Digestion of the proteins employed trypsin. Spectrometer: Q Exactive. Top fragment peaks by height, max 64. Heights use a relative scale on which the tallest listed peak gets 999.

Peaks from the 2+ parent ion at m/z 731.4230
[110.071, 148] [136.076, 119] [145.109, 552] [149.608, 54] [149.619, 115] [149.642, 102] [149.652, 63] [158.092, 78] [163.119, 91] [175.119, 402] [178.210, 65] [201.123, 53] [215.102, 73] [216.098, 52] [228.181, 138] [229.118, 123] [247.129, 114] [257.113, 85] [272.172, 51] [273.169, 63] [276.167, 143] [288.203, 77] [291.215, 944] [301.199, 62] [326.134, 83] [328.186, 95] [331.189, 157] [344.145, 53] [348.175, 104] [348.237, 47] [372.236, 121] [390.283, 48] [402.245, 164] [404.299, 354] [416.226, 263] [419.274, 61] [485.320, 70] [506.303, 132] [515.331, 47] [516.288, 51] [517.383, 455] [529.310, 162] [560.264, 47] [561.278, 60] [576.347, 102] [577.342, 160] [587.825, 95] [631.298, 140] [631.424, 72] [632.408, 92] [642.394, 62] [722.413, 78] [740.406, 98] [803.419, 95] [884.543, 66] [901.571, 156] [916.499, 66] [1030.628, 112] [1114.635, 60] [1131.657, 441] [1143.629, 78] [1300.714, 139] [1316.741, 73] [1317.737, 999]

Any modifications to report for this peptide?
Yes. On the peptide: an iTRAQ 4-plex tag on the N-terminus and an iTRAQ 4-plex tag on K5.

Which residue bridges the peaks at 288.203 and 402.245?
Delta = 114.042; match: asparagine (N) (residue mass 114.043).

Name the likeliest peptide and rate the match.
  (itraq4)-WTENK(itraq4)LNLR - very high

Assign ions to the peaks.
175.12 = y1, 288.20 = y2, 402.25 = y3, 515.33 = y4, 901.57 = y6, 1131.66 = y8, 331.19 = b1, 561.28 = b3, 587.83 = b7 2+, 158.09 = y1-NH3, 884.54 = y6-NH3, 1114.64 = y8-NH3, 722.41 = precursor-H2O 2+, 516.29 = ENK(itraq4) internal, 145.11 = cleaved tag